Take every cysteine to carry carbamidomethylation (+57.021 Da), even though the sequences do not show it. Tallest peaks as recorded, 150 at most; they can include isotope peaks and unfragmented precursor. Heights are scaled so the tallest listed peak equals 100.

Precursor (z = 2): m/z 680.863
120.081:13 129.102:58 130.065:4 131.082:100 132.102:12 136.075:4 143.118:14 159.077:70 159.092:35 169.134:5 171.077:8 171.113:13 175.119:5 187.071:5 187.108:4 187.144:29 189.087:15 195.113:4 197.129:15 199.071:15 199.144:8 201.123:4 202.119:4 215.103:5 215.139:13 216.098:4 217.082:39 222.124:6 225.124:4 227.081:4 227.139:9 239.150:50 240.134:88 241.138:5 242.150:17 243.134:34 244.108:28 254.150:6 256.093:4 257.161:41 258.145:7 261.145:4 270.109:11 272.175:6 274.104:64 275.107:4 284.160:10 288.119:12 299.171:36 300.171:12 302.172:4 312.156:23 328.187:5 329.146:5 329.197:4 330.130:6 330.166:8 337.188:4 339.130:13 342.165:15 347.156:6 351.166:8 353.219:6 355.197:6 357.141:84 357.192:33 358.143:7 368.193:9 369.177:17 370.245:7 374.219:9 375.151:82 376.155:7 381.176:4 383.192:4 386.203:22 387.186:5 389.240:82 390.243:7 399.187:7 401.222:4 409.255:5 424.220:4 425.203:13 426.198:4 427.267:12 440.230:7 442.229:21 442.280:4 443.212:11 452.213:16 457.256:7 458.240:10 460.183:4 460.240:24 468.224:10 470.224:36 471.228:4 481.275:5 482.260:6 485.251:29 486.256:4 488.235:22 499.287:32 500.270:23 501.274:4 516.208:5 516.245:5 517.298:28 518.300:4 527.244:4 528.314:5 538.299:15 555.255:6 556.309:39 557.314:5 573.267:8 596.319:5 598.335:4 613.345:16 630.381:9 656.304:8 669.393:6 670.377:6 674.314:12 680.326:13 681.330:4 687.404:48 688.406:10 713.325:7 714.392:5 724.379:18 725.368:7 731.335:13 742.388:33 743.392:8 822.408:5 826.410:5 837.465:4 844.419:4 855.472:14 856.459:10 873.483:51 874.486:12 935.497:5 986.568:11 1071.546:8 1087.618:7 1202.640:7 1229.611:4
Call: SADTLWGIQKEL
How sure: very high, 99%
PTMs: none
Explained intensity: 70%
Measured neutral mass: 1359.711 Da
Residues whose order the peaks leave open: S1-A2
Annotated peaks:
m/z 131.082: a2
m/z 132.102: y1
m/z 143.118: int GI-CO
m/z 159.077: b2
m/z 159.092: imm W
m/z 171.113: int GI
m/z 187.071: int AD
m/z 187.144: int TL-CO
m/z 189.087: int DT-CO
m/z 197.129: int TL-H2O
m/z 199.071: int DT-H2O
m/z 215.139: int TL
m/z 217.082: int DT
m/z 240.134: int KE-H2O
m/z 241.138: int KE-H2O iso1
m/z 242.150: int IQ
m/z 243.134: y2-H2O
m/z 244.108: int WG
m/z 256.093: b3-H2O
m/z 257.161: int QK
m/z 258.145: int KE
m/z 261.145: y2
m/z 270.109: int ADT-H2O
m/z 272.175: int LW-CO
m/z 274.104: b3
m/z 275.107: b3 iso1
m/z 288.119: int ADT
m/z 299.171: int GIQ
m/z 300.171: int LW
m/z 312.156: int DTL-H2O
m/z 330.166: int DTL
m/z 347.156: a4
m/z 357.141: b4-H2O
m/z 357.192: int LWG
m/z 358.143: b4-H2O iso1
m/z 368.193: int QKE-H2O
m/z 370.245: int IQK
m/z 375.151: b4
m/z 376.155: b4 iso1
m/z 386.203: int QKE
m/z 389.240: y3
m/z 390.243: y3 iso1
m/z 427.267: int GIQK
m/z 458.240: int TLWG
m/z 460.240: a5
m/z 470.224: b5-H2O
m/z 471.228: b5-H2O iso1
m/z 485.251: int WGIQ
m/z 486.256: int WGIQ iso1
m/z 488.235: b5
m/z 499.287: y4-H2O
m/z 500.270: y4-NH3
m/z 501.274: y4-NH3 iso1
m/z 516.245: int DTLW
m/z 517.298: y4
m/z 518.300: y4 iso1
m/z 630.381: y5
m/z 656.304: b6-H2O
m/z 669.393: y6-H2O
m/z 670.377: y6-NH3
m/z 674.314: b6
m/z 687.404: y6
m/z 688.406: y6 iso1
m/z 713.325: b7-H2O
m/z 731.335: b7
m/z 826.410: b8-H2O
m/z 844.419: b8
m/z 855.472: y7-H2O
m/z 856.459: y7-NH3
m/z 873.483: y7
m/z 874.486: y7 iso1
m/z 986.568: y8
m/z 1087.618: y9
m/z 1202.640: y10
m/z 1229.611: b11

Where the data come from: The biological material was derived from Homo sapiens. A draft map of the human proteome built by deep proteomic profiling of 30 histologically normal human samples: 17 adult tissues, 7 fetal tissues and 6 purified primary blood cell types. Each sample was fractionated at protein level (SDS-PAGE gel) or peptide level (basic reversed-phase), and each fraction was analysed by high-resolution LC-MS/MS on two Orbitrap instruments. Sample details: clinical group: histologically normal; time: adult; material: gallbladder; extract: basic reversed-phase peptide fractionation; method: basic reversed-phase fractionation, LTQ Orbitrap Elite; fraction: 13. Fragmented by HCD.